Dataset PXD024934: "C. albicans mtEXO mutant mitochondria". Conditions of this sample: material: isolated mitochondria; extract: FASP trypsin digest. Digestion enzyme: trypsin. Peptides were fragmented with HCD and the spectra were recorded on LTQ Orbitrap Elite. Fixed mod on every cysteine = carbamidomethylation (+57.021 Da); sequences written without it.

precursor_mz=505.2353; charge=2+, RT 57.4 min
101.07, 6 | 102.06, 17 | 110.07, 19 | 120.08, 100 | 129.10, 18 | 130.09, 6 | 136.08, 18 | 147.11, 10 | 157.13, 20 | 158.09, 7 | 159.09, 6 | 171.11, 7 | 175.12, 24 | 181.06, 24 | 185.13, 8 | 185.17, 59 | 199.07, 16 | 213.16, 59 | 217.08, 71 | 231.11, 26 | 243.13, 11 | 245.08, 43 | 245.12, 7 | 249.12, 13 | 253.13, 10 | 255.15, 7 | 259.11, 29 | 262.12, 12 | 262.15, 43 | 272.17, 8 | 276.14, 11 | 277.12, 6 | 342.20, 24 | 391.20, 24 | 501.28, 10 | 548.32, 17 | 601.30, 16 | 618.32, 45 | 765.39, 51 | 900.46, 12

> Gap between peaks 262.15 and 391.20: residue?
A difference of 129.05 is observed; it matches glutamate (E), residue mass 129.04.

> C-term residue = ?
Residue: arginine (R).

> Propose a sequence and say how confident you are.
DEFNLESR
Confidence: 99%
Alternatives: none in contention

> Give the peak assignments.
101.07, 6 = ? | 102.06, 17 = immonium E | 110.07, 19 = ? | 120.08, 100 = immonium F | 129.10, 18 = ? | 130.09, 6 = ? | 136.08, 18 = ? | 147.11, 10 = ? | 157.13, 20 = ? | 158.09, 7 = y(1)-NH3 | 159.09, 6 = ? | 171.11, 7 = ? | 175.12, 24 = y(1) | 181.06, 24 = ? | 185.13, 8 = ? | 185.17, 59 = ? | 199.07, 16 = ? | 213.16, 59 = ? | 217.08, 71 = a(2) | 231.11, 26 = ? | 243.13, 11 = int LE | 245.08, 43 = b(2) | 245.12, 7 = y(2)-NH3 | 249.12, 13 = int EF-CO | 253.13, 10 = ? | 255.15, 7 = ? | 259.11, 29 = int EF-H2O | 262.12, 12 = int FN | 262.15, 43 = y(2) | 272.17, 8 = ? | 276.14, 11 = ? | 277.12, 6 = int EF | 342.20, 24 = ? | 391.20, 24 = y(3) | 501.28, 10 = ? | 548.32, 17 = ? | 601.30, 16 = y(5)-NH3 | 618.32, 45 = y(5) | 765.39, 51 = y(6) | 900.46, 12 = ?

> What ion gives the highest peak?
The peak at m/z 120.08 is assigned to immonium F, which represents the immonium ion of phenylalanine.

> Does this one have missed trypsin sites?
Missed cleavages: none.